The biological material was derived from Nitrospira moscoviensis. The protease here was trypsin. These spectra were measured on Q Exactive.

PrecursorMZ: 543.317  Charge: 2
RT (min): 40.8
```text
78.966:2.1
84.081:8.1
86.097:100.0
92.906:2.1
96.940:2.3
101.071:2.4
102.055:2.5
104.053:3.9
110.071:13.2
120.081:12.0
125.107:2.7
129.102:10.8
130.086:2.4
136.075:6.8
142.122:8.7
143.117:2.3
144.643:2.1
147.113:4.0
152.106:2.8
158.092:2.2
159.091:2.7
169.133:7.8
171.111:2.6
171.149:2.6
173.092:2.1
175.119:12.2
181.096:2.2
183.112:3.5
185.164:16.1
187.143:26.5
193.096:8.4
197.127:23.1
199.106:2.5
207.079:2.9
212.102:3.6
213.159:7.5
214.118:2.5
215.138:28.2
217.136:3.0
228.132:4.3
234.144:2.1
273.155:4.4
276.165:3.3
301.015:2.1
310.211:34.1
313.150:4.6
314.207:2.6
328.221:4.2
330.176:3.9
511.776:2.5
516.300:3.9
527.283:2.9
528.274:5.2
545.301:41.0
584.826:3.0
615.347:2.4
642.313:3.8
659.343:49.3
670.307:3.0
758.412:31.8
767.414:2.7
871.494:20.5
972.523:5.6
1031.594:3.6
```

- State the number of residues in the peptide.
  10 residues in total.

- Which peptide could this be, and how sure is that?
  LTLVNPTATR (high)

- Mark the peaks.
  86.10  immonium L/I
158.09  y1-NH3
171.11  int PT-CO
173.09  int TA
175.12  y1
181.10  int PT-H2O
185.16  int LV-CO
187.14  a2
197.13  b2-H2O
199.11  int PT
212.10  int NP
213.16  int LV
214.12  int VN
215.14  b2
273.16  y5++
276.17  y2
310.21  b3-H2O
313.15  int NPT
314.21  int TLV
328.22  b3
330.18  y6++
528.27  y5-NH3
545.30  y5
642.31  y6-NH3
659.34  y6
758.41  y7
871.49  y8

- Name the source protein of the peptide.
  Nitrogen regulation protein B (NITMOv2_3971, A0A0K2GHC1), residues 313 to 322.

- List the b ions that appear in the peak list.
  b2 and b3.